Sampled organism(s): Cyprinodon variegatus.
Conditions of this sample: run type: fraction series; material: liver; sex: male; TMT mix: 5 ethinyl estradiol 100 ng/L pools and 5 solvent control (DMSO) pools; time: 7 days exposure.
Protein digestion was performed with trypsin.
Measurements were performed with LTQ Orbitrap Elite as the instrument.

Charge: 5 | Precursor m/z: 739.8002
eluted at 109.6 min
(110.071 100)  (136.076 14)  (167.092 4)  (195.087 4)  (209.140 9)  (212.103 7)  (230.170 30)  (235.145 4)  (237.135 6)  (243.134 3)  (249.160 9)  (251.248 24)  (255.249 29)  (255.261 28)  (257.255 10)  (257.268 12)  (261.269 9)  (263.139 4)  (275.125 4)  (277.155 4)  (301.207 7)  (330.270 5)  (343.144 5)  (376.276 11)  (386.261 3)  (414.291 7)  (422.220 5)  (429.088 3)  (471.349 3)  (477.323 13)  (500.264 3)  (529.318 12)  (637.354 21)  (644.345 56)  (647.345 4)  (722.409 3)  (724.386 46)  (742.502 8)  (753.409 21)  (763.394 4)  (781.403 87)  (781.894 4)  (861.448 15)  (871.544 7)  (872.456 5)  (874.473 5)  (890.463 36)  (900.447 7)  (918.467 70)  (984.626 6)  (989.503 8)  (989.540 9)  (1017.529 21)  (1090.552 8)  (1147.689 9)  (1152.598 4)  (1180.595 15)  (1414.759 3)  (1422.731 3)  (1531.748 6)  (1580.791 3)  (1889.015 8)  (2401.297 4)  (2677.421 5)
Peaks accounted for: 376.276 [y1], 477.323 [y2], 637.354 [y3], 724.386 [y4], 861.448 [y5], 989.503 [y7], 1090.552 [y8], 1531.748 [y12], 1889.015 [y13], 301.207 [b1], 414.291 [b2], 529.318 [b3], 644.345 [b4], 781.403 [b5], 918.467 [b6], 1017.529 [b7], 1180.595 [b8], 647.345 [b9++], 1422.731 [b10], 1580.791 [b12], 422.220 [y5-H2O++], 763.394 [b5-H2O], 900.447 [b6-H2O], 500.264 [b7-H2O++], 781.894 [b12-H2O++], 753.409 [a5], 890.463 [a6], 989.540 [a7], 1152.598 [a8], 167.092 [int. GH-CO], 195.087 [int. GH], 209.140 [int. HV-CO], 212.103 [int. PN], 235.145 [int. VY-CO], 237.135 [int. HV], 243.134 [int. LE], 249.160 [int. YL-CO], 263.139 [int. VY], 275.125 [int. HH], 277.155 [int. YL], 343.144 [int. PNM], 471.349 [int. LK(+229.16)], 110.071 [imm H], 136.076 [imm Y], 230.170 [cleaved tag]
Plausible peptides:
* (+229.16)-ALN(+0.98)DHHVYLEGTLLK(+229.16)PNMVTAGHSC(+57.02)TK(+229.16)	very high
Mods: a TMT 6/10/11-plex tag on the N-terminus, deamidation on N3, a TMT 6/10/11-plex tag on K15, carbamidomethylation on C25 and a TMT 6/10/11-plex tag on K27; Chemical formula: C154[13C]12H267N40[15N]3O47S2; Calculated mass: 3693.9580 Da; Precursor error: +1.8 ppm; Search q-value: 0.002; Observed mass: 3693.965 Da; Order taken from the database: G11-T12, P16-V19, A21-G22